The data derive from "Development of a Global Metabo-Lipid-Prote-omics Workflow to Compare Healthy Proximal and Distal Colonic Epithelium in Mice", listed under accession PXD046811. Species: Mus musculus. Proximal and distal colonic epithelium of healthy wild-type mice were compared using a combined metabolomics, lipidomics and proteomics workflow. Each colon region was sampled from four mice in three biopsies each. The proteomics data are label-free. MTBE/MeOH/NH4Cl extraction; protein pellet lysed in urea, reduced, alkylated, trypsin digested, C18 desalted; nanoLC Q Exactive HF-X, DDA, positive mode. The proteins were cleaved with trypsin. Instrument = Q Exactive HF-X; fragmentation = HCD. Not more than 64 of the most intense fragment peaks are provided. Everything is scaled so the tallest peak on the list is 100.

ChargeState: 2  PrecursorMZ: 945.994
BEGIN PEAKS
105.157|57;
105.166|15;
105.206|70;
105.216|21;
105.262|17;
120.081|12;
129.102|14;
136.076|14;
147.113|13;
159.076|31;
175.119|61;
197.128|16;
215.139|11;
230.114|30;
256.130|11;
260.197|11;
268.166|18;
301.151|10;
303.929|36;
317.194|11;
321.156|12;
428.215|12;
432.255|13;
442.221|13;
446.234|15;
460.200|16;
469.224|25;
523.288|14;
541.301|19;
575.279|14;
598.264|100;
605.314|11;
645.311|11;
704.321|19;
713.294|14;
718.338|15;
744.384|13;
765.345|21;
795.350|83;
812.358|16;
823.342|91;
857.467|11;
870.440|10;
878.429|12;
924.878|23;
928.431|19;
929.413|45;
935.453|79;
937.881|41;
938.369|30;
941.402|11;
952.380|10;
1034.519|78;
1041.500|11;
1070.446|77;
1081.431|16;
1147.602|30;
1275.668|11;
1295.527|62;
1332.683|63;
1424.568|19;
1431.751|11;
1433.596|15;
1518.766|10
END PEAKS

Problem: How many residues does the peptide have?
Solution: Its length is 18 residues.

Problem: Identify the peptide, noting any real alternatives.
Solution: LTASSVGQIVGLC[Carbamidomethyl]SEEIK (high, 99%)

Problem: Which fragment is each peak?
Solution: 147.11 (y1); 260.20 (y2); 605.31 (y5); 765.35 (y6); 878.43 (y7); 935.45 (y8); 1034.52 (y9); 1147.60 (y10); 1275.67 (y11); 1332.68 (y12); 1431.75 (y13); 215.14 (b2); 744.38 (b8); 857.47 (b9); 129.10 (y1-H2O); 197.13 (b2-H2O); 268.17 (b3-H2O); 541.30 (b6-H2O)

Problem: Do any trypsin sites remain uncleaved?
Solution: Zero missed sites.

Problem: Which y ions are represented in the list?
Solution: y1, y2, y5, y6, y7, y8, y9, y10, y11, y12 and y13.